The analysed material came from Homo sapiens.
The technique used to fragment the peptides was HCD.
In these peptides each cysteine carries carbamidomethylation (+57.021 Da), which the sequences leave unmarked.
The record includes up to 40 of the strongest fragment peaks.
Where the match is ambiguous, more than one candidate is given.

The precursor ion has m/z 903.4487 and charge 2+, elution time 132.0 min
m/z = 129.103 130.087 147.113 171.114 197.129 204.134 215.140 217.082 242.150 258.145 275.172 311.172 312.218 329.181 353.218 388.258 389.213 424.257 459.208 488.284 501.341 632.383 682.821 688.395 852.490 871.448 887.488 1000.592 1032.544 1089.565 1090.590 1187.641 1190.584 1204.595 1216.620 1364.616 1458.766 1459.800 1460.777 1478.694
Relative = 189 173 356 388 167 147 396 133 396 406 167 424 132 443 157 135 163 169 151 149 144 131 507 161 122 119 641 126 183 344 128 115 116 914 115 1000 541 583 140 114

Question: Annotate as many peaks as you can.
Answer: 147.113 is y1 +K, 275.172 is y2 +Q, 388.258 is y3 +I, 501.341 is y4 +L, 632.383 is y5 +M, 1032.544 is y11, 1089.565 is y12 +G, 1204.595 is y13 +N[Deamidated], 1364.616 is y14 +C, 682.821 is y14 2+, 171.114 is b2 +GL, 242.150 is b3 +A, 329.181 is b4 +S, 129.103 is y1-H2O, 130.087 is y1-NH3, 258.145 is y2-NH3, 311.172 is b4-H2O, 424.257 is b5-H2O

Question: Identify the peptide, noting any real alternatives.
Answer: GLASICN[Deamidated]GGGGASAMLIQK (0.99)

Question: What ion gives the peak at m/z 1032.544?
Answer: Assignment for m/z 1032.544: y11, i.e. the last 11 residues (GGGASAMLIQK), charge 1+.

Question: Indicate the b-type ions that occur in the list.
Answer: b2, b3 and b4.

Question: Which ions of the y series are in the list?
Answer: y1, y2, y3, y4, y5, y11, y12, y13 and y14.